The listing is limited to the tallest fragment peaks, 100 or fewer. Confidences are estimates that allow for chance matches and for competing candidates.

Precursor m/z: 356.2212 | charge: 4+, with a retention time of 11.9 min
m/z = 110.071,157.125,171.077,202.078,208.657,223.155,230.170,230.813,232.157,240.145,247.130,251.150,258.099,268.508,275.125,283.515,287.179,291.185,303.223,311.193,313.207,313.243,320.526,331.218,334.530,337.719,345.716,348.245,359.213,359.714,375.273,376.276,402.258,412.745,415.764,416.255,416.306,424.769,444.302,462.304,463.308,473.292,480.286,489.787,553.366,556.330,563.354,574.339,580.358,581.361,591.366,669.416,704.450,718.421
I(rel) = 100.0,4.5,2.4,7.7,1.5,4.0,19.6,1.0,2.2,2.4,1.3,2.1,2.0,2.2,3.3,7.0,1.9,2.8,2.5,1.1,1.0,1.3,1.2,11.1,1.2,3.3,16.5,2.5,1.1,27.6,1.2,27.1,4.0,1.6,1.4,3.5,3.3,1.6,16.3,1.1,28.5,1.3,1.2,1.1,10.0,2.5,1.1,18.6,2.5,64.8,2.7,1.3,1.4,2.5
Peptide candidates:
- (+229.16)-TIHHIQSK(+229.16) (almost certain)
Chemical formula: C58[13C]8H110N16[15N]2O16 | Backbone bonds with an ion: 7 of 7 | Precursor neutral mass: 1420.856 Da | Order taken from the database: none
Peak assignments: 376.28 y1 | 463.31 y2 | 232.16 y2++ | 591.37 y3 | 704.45 y4 | 489.79 y6++ | 331.22 b1 | 444.30 b2 | 581.36 b3 | 291.19 b3++ | 718.42 b4 | 359.71 b4++ | 240.15 b4+++ | 416.26 b5++ | 480.29 b6++ | 320.53 b6+++ | 223.16 y2-H2O++ | 574.34 y3-NH3 | 287.18 y3-H2O++ | 412.75 y5-NH3++ | 563.35 b3-H2O | 303.22 a1 | 416.31 a2 | 553.37 a3 | 247.13 int. HH-CO | 251.15 int. IH | 275.13 int. HH | 110.07 Imm-H | 230.17 tag ion

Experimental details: Origin (species): Chryseobacterium sp. P567. Sample details: strain: WX1; material: cells; time: 24 h; medium: doxycycline degradation medium. The enzyme used for digestion was trypsin. For these measurements the instrument was Orbitrap Exploris 480 and fragmentation was done by HCD.